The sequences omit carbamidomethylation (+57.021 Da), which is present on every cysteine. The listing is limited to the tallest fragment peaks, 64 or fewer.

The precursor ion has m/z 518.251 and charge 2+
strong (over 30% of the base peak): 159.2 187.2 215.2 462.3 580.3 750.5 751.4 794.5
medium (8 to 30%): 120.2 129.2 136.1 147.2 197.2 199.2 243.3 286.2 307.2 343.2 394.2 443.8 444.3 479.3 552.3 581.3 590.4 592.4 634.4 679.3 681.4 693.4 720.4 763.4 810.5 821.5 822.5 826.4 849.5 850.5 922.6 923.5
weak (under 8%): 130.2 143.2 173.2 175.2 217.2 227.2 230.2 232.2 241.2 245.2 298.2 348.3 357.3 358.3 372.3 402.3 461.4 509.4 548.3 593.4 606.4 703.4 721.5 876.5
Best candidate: DAVGIWSCK 0.99
Matched intensity: 43%; Cleavages seen: 7 of 8; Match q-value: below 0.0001
Matched peaks:
| m/z | ion |
|---|---|
| 129.2 | y1-H2O+ |
| 147.2 | y1+ |
| 187.2 | b2+ |
| 286.2 | b3+ |
| 307.2 | y2+ |
| 343.2 | b4+ |
| 394.2 | y3+ |
| 509.4 | precursor-H2O++ |
| 580.3 | y4+ |
| 581.3 | y4+ M+1 |
| 693.4 | y5+ |
| 750.5 | y6+ |
| 751.4 | y6+ M+1 |
| 849.5 | y7+ |
| 850.5 | y7+ M+1 |

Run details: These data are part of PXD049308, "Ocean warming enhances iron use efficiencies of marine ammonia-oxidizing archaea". Biological source: Nitrosopumilus maritimus SCM1. The sample: strain: SCM1; material: whole cells; medium: trace metal clean medium with 1 mM ammonia. The proteins had been digested by trypsin. The instrument used was Orbitrap Fusion. Fragment m/z values are accurate only to about 0.5.